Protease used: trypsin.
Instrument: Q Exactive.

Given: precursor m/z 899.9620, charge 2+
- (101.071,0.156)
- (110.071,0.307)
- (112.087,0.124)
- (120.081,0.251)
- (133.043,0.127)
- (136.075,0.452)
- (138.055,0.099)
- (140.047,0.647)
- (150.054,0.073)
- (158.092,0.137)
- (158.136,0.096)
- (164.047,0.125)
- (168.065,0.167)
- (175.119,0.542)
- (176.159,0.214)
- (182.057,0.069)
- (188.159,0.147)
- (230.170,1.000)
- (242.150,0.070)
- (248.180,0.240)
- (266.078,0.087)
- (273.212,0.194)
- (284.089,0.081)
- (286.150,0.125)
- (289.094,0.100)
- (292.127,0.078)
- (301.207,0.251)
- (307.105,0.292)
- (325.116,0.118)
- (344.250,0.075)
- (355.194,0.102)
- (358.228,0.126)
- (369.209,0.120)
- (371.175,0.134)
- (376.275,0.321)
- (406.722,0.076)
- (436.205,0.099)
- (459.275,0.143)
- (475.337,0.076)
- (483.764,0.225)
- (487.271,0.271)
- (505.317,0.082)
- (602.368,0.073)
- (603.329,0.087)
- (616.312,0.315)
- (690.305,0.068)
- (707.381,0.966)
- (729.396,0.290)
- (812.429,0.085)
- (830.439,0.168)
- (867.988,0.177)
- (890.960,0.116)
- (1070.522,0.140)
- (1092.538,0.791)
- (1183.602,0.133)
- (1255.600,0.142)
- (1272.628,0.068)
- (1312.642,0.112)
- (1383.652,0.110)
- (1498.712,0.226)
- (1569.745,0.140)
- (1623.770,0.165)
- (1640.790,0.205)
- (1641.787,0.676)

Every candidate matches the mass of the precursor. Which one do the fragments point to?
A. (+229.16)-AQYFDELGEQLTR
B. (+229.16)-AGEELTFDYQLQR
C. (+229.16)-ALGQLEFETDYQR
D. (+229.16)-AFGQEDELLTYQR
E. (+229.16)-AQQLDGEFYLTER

B, namely (+229.16)-AGEELTFDYQLQR.

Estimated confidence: 0.99
Marked peaks: 101.07 is Imm-Q | 112.09 is Imm-R-NH3 | 120.08 is Imm-F | 136.08 is Imm-Y | 158.09 is y1-NH3 | 175.12 is y1 | 230.17 is tag ion | 242.15 is internal QL | 273.21 is a1 | 286.15 is y2-NH3 | 292.13 is internal YQ | 301.21 is b1 | 358.23 is b2 | 459.28 is a3 | 487.27 is b3 | 616.31 is b4 | 707.38 is y5 | 729.40 is b5 | 812.43 is b6-H2O | 830.44 is b6 | 890.96 is precursor-H2O 2+ | 1070.52 is y8 | 1092.54 is b8 | 1183.60 is y9 | 1255.60 is b9 | 1312.64 is y10 | 1383.65 is b10 | 1498.71 is y12